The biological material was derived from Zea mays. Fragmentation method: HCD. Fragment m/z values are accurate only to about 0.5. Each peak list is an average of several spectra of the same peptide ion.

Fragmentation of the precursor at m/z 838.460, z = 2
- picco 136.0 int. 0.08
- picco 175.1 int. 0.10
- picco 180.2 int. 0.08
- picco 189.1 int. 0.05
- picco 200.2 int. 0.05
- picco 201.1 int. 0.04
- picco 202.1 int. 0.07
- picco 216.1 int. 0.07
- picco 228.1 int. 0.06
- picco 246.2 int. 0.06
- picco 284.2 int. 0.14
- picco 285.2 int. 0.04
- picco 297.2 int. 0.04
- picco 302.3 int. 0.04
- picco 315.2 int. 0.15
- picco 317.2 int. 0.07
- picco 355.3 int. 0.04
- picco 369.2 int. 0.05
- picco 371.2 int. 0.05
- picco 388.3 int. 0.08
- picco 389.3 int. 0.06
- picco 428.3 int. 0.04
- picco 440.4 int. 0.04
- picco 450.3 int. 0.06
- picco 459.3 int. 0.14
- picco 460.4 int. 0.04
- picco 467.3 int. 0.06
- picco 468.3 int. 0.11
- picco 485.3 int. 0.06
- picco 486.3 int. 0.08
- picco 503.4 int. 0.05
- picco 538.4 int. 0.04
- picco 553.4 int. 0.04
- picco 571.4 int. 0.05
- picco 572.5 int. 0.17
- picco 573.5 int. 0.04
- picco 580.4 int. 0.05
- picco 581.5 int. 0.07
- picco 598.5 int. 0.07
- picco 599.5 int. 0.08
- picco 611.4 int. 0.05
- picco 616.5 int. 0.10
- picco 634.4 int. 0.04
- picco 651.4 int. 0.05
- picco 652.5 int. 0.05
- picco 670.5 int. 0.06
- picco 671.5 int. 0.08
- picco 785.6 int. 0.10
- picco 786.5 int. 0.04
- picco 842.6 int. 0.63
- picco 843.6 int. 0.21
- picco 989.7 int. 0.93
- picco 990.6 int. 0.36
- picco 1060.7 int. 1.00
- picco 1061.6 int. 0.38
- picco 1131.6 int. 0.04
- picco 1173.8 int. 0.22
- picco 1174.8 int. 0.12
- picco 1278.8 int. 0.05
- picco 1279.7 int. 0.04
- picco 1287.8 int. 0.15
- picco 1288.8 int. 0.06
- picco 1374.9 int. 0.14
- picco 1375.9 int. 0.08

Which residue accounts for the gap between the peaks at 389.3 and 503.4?
That is a gap of 114.1, so it matches asparagine (N) (residue mass 114.0).

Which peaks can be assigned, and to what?
175.1: y1, 189.1: b2, 246.2: y2, 284.2: b3-H2O, 302.3: b3, 317.2: y3, 371.2: b4-H2O, 388.3: y4, 389.3: b4, 459.3: y5, 460.4: y5 isotope, 485.3: b5-H2O, 486.3: b5-NH3, 503.4: b5, 572.5: y6, 573.5: y6 isotope, 598.5: b6-H2O, 599.5: b6-NH3, 616.5: b6, 670.5: b7-NH3, 671.5: y7, 785.6: y8, 786.5: y8 isotope, 842.6: y9, 843.6: y9 isotope, 989.7: y10, 990.6: y10 isotope, 1060.7: y11, 1061.6: y11 isotope, 1173.8: y12, 1174.8: y12 isotope, 1287.8: y13, 1288.8: b13, 1374.9: y14, 1375.9: y14 isotope

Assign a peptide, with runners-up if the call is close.
STLSNLAFGNVIAAAAR, very high